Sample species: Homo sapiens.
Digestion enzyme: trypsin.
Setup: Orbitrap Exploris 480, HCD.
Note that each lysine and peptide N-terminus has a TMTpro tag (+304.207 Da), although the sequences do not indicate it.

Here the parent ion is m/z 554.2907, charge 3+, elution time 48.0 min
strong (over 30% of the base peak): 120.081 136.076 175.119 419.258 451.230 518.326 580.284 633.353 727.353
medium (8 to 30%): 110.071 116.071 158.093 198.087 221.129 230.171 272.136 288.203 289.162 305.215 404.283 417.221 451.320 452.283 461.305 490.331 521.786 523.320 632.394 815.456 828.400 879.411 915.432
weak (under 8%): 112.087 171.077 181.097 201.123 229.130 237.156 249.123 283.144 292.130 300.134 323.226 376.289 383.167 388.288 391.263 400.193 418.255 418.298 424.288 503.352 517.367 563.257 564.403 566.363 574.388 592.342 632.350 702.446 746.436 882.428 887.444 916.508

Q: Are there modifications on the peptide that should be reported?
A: None.

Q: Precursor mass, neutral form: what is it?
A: 1659.850 Da, from (m/z − 1.00728) × 3.

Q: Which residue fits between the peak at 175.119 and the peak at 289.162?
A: The difference is 114.043, which corresponds to asparagine (N), residue mass 114.043.

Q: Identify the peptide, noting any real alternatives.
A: NVDLSTFYQNR, high, 99%

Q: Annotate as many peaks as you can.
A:
R-NH3 immonium	112.09
F immonium	120.08
Y immonium	136.08
y1-NH3	158.09
y1	175.12
int. LS	201.12
int. TF-CO	221.13
int. TF	249.12
y2-NH3	272.14
y2	289.16
int. YQ	292.13
cleaved tag	305.22
a1	391.26
y3-NH3	400.19
y3	417.22
b1	419.26
a2	490.33
b2	518.33
y4-NH3	563.26
y4	580.28
b3	633.35
y5	727.35
b4	746.44
b5-H2O	815.46
y6	828.40
y7	915.43
b6-H2O	916.51

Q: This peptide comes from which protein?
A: Mitochondrial import receptor subunit TOM70 (TOMM70, O94826), residues 149 to 159.

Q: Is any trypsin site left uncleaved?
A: The peptide contains none.

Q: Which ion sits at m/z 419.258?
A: At m/z 419.258 the ion is b1, which denotes the first residue (N), charge 1+.